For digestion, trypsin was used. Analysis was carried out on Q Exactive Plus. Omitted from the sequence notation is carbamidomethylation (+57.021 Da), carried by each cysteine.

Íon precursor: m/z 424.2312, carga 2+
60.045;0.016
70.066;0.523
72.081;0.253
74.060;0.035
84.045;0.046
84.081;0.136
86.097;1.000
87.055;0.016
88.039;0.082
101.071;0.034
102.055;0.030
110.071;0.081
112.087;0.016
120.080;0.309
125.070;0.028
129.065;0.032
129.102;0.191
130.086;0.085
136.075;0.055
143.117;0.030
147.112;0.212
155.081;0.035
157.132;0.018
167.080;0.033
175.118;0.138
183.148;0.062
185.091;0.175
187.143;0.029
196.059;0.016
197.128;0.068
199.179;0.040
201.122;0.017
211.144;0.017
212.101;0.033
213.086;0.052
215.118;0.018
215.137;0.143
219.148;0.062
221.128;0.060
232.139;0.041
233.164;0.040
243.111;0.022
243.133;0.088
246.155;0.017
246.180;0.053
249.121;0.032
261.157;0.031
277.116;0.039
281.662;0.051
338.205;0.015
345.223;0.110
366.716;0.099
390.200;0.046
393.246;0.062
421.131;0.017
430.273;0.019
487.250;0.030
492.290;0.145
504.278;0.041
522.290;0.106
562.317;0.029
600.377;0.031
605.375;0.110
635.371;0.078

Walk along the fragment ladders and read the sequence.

The 2+ precursor at m/z 424.2312 corresponds to a neutral mass of 846.448 Da.

Start at 19.018 (water plus a proton) and follow the y series from the C-terminus:
y1 147.112: +128.094 = K
y2 246.180: +99.068 = V
y3 393.246: +147.066 = F
y4 522.290: +129.044 = E
y5 635.371: +113.081 = L/I
Difference between MH+ and the last y ion: 212.08 = possibly D + P

Result: [212.08 Da]LEFVK, incomplete where a mass is shown. Leu and Ile weigh the same, so both are written L.

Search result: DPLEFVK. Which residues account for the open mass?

212.08: DP, 212.080 by calculation
Its calculated mass is 846.449 Da, and the precursor gives 846.448.

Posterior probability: 99%
Assignments: 86.097 imm(L/I); 70.066 imm(P); 120.080 imm(F); 72.081 imm(V); 147.112 y1; 129.102 y1-H2O; 185.091 a2; 215.137 int. LE-CO; 84.081 imm(K-NH3); 522.290 y4; 366.716 y6^2+; 243.133 int. LE; 130.086 y1-NH3; 88.039 a1; 635.371 y5; 183.148 int. PL-CO; 393.246 y3; 246.180 y2; 213.086 b2; 390.200 int. LEF; 84.045 imm(E-H2O); 504.278 y4-H2O; 277.116 int. EF; 249.121 int. EF-CO; 487.250 int. PLEF; 102.055 imm(E); 211.144 int. PL